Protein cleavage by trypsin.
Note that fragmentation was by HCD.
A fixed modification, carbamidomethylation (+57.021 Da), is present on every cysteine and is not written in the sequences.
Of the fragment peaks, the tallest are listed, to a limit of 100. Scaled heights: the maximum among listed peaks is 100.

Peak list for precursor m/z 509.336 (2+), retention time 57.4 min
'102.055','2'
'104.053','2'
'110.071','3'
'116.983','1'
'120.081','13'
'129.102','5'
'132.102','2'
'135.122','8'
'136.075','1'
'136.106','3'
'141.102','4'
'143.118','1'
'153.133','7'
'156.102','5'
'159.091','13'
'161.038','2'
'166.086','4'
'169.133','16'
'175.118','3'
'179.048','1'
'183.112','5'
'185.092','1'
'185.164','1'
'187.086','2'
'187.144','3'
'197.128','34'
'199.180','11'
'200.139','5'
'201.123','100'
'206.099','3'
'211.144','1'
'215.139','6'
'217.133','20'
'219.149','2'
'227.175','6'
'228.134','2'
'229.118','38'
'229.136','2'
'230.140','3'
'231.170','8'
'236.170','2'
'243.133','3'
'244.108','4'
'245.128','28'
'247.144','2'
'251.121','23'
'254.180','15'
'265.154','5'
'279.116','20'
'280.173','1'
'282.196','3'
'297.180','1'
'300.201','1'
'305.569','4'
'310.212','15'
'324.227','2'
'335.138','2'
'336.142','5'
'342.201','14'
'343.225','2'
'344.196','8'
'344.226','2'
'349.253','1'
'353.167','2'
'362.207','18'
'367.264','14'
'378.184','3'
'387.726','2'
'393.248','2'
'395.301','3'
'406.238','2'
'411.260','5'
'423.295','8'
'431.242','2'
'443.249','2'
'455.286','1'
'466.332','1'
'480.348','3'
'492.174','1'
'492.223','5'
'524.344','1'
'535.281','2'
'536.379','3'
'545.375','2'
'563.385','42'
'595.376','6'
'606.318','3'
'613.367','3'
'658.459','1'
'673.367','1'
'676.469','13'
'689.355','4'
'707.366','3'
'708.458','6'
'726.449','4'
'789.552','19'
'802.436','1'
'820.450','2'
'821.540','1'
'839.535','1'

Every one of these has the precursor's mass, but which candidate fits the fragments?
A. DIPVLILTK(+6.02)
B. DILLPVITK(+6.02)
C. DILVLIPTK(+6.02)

It's B: DILLPVITK(+6.02).

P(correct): 99%
Assigned peaks: y1-H2O = 135.122, y1-NH3 = 136.106, y1 = 153.133, a2 = 201.123, b2 = 229.118, y2-H2O = 236.170, y2 = 254.180, y5 2+ = 282.196, LPV internal = 310.212, LLP internal = 324.227, b3 = 342.201, y3-H2O = 349.253, y3 = 367.264, PVIT internal = 411.260, LLPV internal = 423.295, b4 = 455.286, y4 = 466.332, y5-H2O = 545.375, y5 = 563.385, y6-H2O = 658.459, y6 = 676.469, y7 = 789.552